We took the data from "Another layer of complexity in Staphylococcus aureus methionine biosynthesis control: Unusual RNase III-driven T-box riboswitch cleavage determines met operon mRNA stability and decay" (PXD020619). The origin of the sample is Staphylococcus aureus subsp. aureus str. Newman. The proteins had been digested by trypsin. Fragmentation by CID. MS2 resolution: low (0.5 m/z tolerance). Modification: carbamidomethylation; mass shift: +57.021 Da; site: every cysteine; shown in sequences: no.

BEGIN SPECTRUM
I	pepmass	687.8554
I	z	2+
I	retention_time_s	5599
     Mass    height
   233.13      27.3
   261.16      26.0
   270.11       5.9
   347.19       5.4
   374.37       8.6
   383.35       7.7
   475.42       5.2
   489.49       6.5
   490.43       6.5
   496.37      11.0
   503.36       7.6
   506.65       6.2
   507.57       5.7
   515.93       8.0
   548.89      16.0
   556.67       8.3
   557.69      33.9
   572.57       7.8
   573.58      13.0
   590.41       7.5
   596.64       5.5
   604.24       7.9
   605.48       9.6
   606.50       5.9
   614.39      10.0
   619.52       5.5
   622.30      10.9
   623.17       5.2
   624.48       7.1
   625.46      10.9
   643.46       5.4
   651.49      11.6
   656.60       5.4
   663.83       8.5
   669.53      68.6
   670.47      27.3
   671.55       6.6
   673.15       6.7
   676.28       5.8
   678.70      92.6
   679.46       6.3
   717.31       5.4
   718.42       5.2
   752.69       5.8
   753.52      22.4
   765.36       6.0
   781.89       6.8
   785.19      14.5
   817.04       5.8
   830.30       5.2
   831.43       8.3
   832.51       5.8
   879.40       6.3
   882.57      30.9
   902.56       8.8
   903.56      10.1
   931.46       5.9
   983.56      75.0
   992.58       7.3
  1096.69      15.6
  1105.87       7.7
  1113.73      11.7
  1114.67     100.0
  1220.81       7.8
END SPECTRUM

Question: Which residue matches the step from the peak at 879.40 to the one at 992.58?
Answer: Subtraction gives 113.18, which matches the residue mass of leucine or isoleucine (L/I) (113.08).

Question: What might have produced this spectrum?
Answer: FLMTEQELLDK[Label:13C(6)15N(2)]
Est. probability: 99%
Alternative assignments: -

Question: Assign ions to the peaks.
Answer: 270.11: y2+; 383.35: y3+; 496.37: y4+; 625.46: y5+; 753.52: y6+; 882.57: y7+; 983.56: y8+; 1114.67: y9+; 557.69: y9++; 614.39: y10++; 261.16: b2+; 622.30: b5+; 879.40: b7+; 992.58: b8+; 1096.69: y9-H2O+; 548.89: y9-H2O++; 605.48: y10-H2O++; 374.37: b3-H2O+; 475.42: b4-H2O+; 233.13: a2+; 678.70: parent-H2O++; 623.17: b5+ iso1